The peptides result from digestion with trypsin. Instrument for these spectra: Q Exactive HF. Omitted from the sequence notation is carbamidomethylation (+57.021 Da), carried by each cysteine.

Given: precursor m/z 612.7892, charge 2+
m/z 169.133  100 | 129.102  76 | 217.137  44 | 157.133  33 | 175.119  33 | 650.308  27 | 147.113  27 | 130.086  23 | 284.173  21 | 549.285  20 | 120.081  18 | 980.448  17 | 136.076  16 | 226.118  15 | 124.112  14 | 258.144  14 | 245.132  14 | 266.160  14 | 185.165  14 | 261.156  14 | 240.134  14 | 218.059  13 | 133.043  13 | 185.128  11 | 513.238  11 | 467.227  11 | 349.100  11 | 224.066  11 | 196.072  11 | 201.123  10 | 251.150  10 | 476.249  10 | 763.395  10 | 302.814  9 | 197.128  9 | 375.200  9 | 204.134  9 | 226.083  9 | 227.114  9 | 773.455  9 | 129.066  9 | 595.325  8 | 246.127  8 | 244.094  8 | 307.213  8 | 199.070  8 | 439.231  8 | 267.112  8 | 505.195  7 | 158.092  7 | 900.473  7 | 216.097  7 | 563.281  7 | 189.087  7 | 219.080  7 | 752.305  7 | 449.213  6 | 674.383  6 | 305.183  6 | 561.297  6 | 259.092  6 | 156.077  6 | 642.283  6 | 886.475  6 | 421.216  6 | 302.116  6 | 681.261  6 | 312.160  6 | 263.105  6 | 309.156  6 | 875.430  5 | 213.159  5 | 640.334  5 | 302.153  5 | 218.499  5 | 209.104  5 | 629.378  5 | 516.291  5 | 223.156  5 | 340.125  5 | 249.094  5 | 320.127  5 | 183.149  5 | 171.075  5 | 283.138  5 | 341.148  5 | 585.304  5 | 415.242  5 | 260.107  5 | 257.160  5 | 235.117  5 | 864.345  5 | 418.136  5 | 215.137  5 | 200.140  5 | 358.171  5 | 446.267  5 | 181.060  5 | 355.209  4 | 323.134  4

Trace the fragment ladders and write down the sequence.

Precursor (2+) at m/z 612.7892: neutral mass 1223.564 Da.

From the C-terminus, the y series, with water plus one proton (19.018) as its origin:
y1 147.113: +128.095 = K
y2 261.156: +114.043 = N
y3 375.200: +114.044 = N
y4 476.249: +101.049 = T
y5 563.281: +87.032 = S
y6 650.308: +87.027 = S
y7 763.395: +113.087 = L/I
y9 980.448: +217.053 = a mass that would fit C(+57.02) + G
Step from the last y ion to MH+: 244.12 = a mass that would fit F + P, or L/I + M

b series from the N-terminal end, starting value H+ (1.007):
b2 245.132: +244.125 = a mass that would fit F + P, or L/I + M
b3 302.153: +57.021 = G

The complement of y 763.395 lies 160.03 from b 302.153: C(+57.02)

From these steps alone: {244.125}GCLSSTNNK. Mass does not tell L from I, so L stands for either.

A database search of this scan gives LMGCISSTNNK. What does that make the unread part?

The gap of 244.125 is LM, calculated 244.125.
Calculated mass 1223.564 Da; observed 1223.564 Da.

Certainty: almost certain, 99%
Labelled peaks: 129.102 y1-H2O+, 217.137 a2+, 650.308 y6+, 147.113 y1+, 130.086 y1-NH3+, 980.448 y9+, 245.132 b2+, 261.156 y2+, 133.043 immonium C(cam), 476.249 y4+, 763.395 y7+, 375.200 y3+, 563.281 y5+, 302.153 b3+, 358.171 y3-NH3+